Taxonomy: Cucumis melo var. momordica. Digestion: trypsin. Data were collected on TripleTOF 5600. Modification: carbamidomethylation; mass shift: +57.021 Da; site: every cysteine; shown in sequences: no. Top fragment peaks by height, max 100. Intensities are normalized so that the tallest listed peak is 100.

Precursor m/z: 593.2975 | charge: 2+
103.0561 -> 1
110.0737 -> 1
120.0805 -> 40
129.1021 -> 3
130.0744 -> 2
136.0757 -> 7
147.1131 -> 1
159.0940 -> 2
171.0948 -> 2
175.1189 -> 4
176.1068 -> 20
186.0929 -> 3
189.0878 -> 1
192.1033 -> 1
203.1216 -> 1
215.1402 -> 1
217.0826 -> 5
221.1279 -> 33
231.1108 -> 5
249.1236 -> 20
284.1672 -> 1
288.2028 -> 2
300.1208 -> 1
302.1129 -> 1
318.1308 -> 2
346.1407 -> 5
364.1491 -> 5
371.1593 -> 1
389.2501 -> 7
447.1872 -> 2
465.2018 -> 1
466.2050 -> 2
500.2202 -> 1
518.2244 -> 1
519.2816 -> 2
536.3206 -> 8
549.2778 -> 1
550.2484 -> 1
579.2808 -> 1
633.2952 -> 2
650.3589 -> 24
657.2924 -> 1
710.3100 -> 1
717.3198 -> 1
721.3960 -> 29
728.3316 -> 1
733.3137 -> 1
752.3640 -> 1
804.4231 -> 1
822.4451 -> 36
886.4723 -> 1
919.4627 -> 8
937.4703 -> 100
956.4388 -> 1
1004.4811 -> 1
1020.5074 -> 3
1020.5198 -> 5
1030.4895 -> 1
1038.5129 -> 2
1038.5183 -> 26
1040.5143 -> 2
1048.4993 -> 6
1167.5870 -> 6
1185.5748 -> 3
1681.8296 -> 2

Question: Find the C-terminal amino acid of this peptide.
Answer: R, arginine.

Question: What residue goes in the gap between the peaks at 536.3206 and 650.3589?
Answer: The residue matching the gap of 114.0383 is asparagine (N), residue mass 114.0429.

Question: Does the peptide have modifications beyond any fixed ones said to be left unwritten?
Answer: The answer is no.

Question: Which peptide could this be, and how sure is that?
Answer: FTDTANFTLR
Match confidence: 0.99

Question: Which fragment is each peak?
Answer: imm. F (120.0805), y1 (175.1189), int TD-CO (189.0878), int TL (215.1402), int TD (217.0826), a2 (221.1279), b2-H2O (231.1108), b2 (249.1236), y2 (288.2028), int TDT-H2O (300.1208), int TDT (318.1308), b3-H2O (346.1407), b3 (364.1491), y3 (389.2501), b4-H2O (447.1872), b4 (465.2018), b5-H2O (518.2244), y4 (536.3206), y5 (650.3589), y6 (721.3960), y7 (822.4451), y8-H2O (919.4627), y8 (937.4703), y9-H2O (1020.5074), y9 (1038.5183)

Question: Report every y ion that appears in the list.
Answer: y1, y2, y3, y4, y5, y6, y7, y8 and y9.

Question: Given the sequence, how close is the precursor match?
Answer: The mass error is -1.8 ppm, as the calculated m/z is 593.2986.

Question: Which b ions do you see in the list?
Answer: b2, b3 and b4.